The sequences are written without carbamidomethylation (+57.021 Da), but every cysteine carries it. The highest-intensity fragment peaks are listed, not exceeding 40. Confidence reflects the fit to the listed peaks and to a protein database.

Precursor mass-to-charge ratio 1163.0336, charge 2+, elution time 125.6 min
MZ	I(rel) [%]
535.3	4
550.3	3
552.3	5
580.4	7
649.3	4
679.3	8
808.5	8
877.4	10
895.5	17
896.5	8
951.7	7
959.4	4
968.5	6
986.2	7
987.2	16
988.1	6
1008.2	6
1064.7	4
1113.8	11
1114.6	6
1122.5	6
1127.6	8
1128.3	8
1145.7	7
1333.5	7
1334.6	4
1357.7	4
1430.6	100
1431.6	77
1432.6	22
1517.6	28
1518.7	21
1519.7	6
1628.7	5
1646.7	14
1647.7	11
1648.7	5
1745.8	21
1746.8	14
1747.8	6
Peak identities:
y11: 1430.6
y11 M+1: 1431.6
y12: 1517.6
y12 M+1: 1518.7
y14: 1745.8
b8: 895.5
y13: 1646.7
y14 M+1: 1746.8
y13 M+1: 1647.7
b8-H2O: 877.4
b8 M+1: 896.5
b7: 808.5
b6: 679.3
y10: 1333.5
b5: 580.4
y16²⁺: 951.7
y8: 1122.5
y17²⁺: 1008.2
y13-H2O: 1628.7
y7: 959.4
y10 M+1: 1334.6
y4-NH3: 535.3
Putative peptide: YFIGVVESPPNYDEYEEFK
Reliability: 0.99
Competing matches: n/a
Formula: C110H149N21O35
Theoretical neutral mass: 2324.0525 Da
Precursor error: +0.1 ppm
Share of listed intensity explained: 74%
Bond coverage: 9 of 18
Neutral mass: 2324.053 Da
Residues the ladder does not order: Y1-F2, G4-V5, P10-N11, D13-K19

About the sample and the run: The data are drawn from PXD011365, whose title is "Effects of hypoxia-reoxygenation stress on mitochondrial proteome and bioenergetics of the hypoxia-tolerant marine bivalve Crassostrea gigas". Sample source (organism): Magallana gigas. Experimental condition: material: gill mitochondria; extract: phosphoprotein-enriched mitochondrial proteins. The protease here was trypsin. Fragmentation was carried out by CID. Fragment masses are of low resolution, good to about 0.5 m/z.